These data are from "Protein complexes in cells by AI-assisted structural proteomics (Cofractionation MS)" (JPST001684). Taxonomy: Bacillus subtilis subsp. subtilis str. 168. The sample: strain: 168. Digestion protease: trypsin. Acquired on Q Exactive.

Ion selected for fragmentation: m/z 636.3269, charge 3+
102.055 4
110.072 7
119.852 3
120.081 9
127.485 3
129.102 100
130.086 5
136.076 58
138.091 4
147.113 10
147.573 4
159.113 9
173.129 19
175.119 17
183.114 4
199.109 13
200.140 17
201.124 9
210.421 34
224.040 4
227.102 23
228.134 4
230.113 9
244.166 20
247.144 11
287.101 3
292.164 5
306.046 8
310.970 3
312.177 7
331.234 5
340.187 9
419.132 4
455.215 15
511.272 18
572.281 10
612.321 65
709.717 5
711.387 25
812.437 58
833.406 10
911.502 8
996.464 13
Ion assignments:
612.321 → y5
136.076 → Imm-Y
812.437 → y7
711.387 → y6
227.102 → internal PE
173.129 → internal VT-CO
511.272 → y4
175.119 → y1
455.215 → internal PEID
199.109 → internal PE-CO
996.464 → b8
833.406 → b7
201.124 → internal VT
340.187 → internal PEI
911.502 → y8
110.072 → Imm-H
312.177 → y2
292.164 → b2
183.114 → internal VT-H2O
102.055 → Imm-E
Suggested sequence: KYPEIDSYVTVTAQHR (high, 99%)
Mass error: +0.2 ppm | Bonds covered: 9 of 15 | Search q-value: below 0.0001 | Source protein: UDP-N-acetylglucosamine 2-epimerase (mnaA, P39131) | Position in protein: 28-43 | Protein's organism: Bacillus subtilis